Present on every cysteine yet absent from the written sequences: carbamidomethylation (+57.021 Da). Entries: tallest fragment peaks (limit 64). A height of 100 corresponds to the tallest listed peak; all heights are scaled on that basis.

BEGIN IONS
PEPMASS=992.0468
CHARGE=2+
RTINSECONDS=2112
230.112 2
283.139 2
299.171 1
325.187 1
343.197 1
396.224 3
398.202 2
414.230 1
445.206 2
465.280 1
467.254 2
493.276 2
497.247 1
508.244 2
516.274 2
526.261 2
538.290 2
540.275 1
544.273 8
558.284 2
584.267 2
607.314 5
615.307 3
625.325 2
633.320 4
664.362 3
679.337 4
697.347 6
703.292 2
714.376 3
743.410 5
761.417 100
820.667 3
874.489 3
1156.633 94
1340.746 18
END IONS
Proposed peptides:
  SAALNSVAIPANIPPSYVAK [90%]
Modifications: none
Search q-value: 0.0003
Residues the ladder does not order: S1-A3, N5-S6, P10-N12, P15-K20
Peak assignments:
- 230.112: b_3
- 283.139: internal PAN
- 299.171: internal ALN
- 325.187: b_4-H2O
- 343.197: b_4
- 396.224: internal IPAN
- 445.206: internal PPSY
- 493.276: internal PANIP
- 516.274: a_6
- 526.261: b_6-H2O
- 544.273: b_6
- 615.307: internal PPSYVA
- 625.325: b_7-H2O
- 664.362: y_6
- 697.347: b_8-NH3
- 714.376: b_8
- 743.410: y_7-H2O
- 761.417: y_7
- 874.489: y_8
- 1156.633: y_11
- 1340.746: y_13

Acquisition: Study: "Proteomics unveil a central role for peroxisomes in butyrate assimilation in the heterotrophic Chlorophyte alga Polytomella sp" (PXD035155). The sample is from Polytomella sp. SAG 198.80. Sample details: strain: SAG 198.80; material: cells; medium: HBP medium with butyrate (1 gC/L); time: exponential growth phase. Protease for the digest: trypsin. Measured on Q Exactive HF.